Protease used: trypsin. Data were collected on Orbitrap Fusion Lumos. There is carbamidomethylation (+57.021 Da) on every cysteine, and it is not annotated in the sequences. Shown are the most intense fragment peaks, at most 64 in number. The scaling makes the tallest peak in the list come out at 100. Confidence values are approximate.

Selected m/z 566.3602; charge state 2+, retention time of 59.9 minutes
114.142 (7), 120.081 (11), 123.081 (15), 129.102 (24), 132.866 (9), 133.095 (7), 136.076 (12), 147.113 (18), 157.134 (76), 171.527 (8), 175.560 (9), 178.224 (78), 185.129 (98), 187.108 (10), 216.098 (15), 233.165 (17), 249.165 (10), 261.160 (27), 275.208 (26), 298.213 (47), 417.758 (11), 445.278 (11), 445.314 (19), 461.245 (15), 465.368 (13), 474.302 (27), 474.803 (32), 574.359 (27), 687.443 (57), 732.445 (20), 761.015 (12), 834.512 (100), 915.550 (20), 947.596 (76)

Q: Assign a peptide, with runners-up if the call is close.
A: ALLFLEAVKK [very strong]

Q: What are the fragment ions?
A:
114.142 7 ?
120.081 11 Imm-F
123.081 15 ?
129.102 24 y_1-H2O
132.866 9 ?
133.095 7 ?
136.076 12 ?
147.113 18 y_1
157.134 76 a_2
171.527 8 ?
175.560 9 ?
178.224 78 ?
185.129 98 b_2
187.108 10 ?
216.098 15 ?
233.165 17 internal-LF-CO
249.165 10 ?
261.160 27 internal-LF
275.208 26 y_2
298.213 47 b_3
417.758 11 y_7++
445.278 11 b_4
445.314 19 y_4
461.245 15 ?
465.368 13 ?
474.302 27 y_8++
474.803 32 y_8++ isotope
574.359 27 y_5
687.443 57 y_6
732.445 20 ?
761.015 12 ?
834.512 100 y_7
915.550 20 ?
947.596 76 y_8